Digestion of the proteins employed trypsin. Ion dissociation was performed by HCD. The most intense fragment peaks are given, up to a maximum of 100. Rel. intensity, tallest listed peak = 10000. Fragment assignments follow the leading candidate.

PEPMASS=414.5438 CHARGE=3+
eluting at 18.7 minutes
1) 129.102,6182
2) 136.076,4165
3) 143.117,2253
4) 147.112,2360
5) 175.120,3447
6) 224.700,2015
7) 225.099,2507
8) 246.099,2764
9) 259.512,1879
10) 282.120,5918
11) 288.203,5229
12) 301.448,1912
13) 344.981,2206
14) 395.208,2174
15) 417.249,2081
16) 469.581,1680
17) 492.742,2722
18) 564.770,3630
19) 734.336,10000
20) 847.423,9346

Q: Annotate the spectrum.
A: a_2 = 143.117, y_1 = 175.120, internal SH = 225.099, internal GSH = 282.120, y_2 = 288.203, b_4 = 395.208, y_3 = 417.249, y_8(2+) = 492.742, y_10(2+) = 564.770, y_6 = 734.336, y_7 = 847.423

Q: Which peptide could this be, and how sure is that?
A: IGSHLSDDEIR
Probability: 99%
Runners-up: none